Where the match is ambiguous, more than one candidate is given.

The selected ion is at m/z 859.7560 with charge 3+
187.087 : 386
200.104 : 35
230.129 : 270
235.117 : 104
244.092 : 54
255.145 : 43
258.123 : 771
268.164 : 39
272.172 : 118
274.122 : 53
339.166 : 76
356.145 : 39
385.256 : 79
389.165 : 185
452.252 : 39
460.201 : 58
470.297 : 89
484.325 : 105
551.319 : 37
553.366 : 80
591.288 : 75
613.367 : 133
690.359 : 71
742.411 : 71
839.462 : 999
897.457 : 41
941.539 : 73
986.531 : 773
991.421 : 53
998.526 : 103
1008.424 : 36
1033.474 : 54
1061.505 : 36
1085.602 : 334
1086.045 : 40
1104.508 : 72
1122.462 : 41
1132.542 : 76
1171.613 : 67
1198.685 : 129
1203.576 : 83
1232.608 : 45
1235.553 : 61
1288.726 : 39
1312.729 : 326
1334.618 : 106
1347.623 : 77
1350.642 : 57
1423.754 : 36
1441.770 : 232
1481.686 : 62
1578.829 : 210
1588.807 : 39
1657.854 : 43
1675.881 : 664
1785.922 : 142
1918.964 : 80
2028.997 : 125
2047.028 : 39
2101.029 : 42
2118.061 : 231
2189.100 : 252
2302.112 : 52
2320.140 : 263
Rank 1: AWMAAQDQPHENLVFPEEVLPR
Posterior probability: 0.99
Molecular formula: C116H173N31O34S | Monoisotopic mass: 2576.2482 Da | Precursor error: -0.8 ppm | Observed mass: 2576.246 Da | Order taken from the database: A1-W2, D7-Q8, P21-R22
Ion assignments: 839.462 is y7, 986.531 is y8, 258.123 is b2, 1675.881 is y14, 1085.602 is y9, 1312.729 is y11, 230.129 is a2, 2320.140 is y20, 2189.100 is y19, 1441.770 is y12, 2118.061 is y18, 1578.829 is y13, 389.165 is b3, 1785.922 is y15-18, 613.367 is y5, 1198.685 is y10, 272.172 is y2, 484.325 is y4, 235.117 is int. PH, 1918.964 is y16, 385.256 is y3, 591.288 is int. PHENL, 690.359 is int. PHENLV, 742.411 is y6, 460.201 is b4, 244.092 is int. QD, 274.122 is int. MAA, 2302.112 is y20-18, 255.145 is y2-17, 2101.029 is y18-17, 1086.045 is y19-18(2+), 356.145 is int. PEE, 2047.028 is y17, 1423.754 is y12-18, 200.104 is int. AQ

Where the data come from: Conditions of this sample: organism: Physcomitrella patens. The sample was digested using trypsin. These spectra were measured on Q Exactive.